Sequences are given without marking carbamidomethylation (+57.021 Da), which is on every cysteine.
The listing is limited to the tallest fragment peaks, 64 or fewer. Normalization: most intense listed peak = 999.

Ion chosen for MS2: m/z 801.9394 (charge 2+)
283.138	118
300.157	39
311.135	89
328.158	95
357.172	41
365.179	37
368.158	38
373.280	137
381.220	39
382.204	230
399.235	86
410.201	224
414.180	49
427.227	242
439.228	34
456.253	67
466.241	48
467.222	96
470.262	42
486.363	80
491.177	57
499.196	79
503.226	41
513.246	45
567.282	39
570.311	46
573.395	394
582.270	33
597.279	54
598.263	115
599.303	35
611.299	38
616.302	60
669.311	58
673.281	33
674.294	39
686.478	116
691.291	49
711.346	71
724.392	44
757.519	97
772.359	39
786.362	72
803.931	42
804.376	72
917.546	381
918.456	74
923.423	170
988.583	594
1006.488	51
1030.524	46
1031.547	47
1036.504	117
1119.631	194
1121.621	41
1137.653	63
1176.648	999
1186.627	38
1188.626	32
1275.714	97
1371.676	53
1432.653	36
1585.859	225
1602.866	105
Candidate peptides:
- GVGNVGMACAISILLK (very strong)
Modified residues: only the fixed ones | Elemental formula: C69H123N19O20S2 | Mass error: +0.6 ppm | Species: Mus musculus | Neutral mass: 1601.864 Da | Residues whose order the peaks leave open: G1-N4, L14-K16
Marked peaks:
b4-NH3+	311.14
b4+	328.16
y3+	373.28
a5+	399.24
b5-NH3+	410.20
b5+	427.23
b6-H2O+	466.24
b6-NH3+	467.22
y4+	486.36
y5+	573.40
b7-H2O+	597.28
b7-NH3+	598.26
y6+	686.48
y7+	757.52
y8+	917.55
y9+	988.58
y10+	1119.63
y11+	1176.65
y12+	1275.71
prec+	1602.87

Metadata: Source organism: Mus musculus. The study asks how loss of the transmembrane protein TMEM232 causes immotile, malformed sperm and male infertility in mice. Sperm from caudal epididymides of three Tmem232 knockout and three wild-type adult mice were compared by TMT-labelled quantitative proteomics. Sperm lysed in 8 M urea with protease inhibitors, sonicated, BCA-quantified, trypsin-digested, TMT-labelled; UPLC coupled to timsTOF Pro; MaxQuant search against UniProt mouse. The sample: material: sperm from caudal epididymis; time: 8 weeks old; multiplexed genotypes: Tmem232 knockout and wild type. Peptides were produced with trypsin as the protease. Tandem mass spectra were obtained on timsTOF Pro. Fragment m/z values are singly charged equivalents where a charge could be assigned, and as recorded otherwise.